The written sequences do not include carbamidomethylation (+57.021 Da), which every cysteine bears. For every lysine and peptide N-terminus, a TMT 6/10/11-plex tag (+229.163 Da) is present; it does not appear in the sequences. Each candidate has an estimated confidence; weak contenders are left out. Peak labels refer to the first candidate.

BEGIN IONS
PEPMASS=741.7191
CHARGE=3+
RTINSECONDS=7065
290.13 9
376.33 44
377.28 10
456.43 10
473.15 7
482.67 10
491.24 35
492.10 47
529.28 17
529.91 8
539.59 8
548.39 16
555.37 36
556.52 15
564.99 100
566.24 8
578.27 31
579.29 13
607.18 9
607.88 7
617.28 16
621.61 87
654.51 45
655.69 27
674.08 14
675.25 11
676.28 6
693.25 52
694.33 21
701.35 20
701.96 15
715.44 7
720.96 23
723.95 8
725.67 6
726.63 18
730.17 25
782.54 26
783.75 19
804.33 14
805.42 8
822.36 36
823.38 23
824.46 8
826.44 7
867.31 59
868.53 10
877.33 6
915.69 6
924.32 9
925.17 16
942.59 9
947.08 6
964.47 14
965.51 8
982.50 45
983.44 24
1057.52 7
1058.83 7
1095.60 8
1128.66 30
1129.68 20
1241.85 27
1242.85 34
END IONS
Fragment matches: 564.99 b8^2 | 621.61 b9^2 | 867.31 b13^2 | 693.25 y4 | 982.50 y6 | 654.51 b4 | 376.33 y1 | 822.36 y5 | 555.37 b3 | 491.24 y2 | 578.27 y3 | 1128.66 b8 | 1241.85 b9 | 782.54 b5 | 983.44 y6 isotope | 694.33 y4 isotope | 1129.68 b8 isotope | 701.35 b10^2 | 529.28 b7^2 | 548.39 y7^2 | 556.52 b3 isotope | 804.33 y5-H2O | 964.47 y6-H2O | 579.29 y3 isotope | 456.43 b2 | 377.28 y1 isotope | 942.59 b6 | 965.51 y6-H2O isotope | 1095.60 y7 | 1057.52 b7 | 915.69 b14-H2O^2
Rank 1: LLVVQCDALCEDSDK
Reliability: almost certain, 99%
Molecular formula: C88[13C]8H161N21[15N]2O32S2 | Theoretical neutral mass: 2222.1329 Da | Error: +1.2 ppm | Bond coverage: 13 of 14 | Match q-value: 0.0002 | Taxon: Paratrimastix pyriformis

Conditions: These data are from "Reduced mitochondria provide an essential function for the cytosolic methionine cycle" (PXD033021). Organism of origin: Paratrimastix pyriformis. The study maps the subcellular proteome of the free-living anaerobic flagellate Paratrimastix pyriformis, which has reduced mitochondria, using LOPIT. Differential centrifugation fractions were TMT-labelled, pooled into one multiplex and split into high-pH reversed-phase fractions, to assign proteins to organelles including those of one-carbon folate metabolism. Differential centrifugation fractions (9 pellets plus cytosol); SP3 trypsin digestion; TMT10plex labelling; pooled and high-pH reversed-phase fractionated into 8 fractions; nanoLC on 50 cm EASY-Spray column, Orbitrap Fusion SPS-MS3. Sample conditions: material: cells; tmt channels: differential centrifugation subcellular fractions (LOPIT). Protein digestion was performed with trypsin. Data were collected with CID fragmentation on Orbitrap Fusion. Fragments were measured at unit resolution, so match them within 0.5 m/z.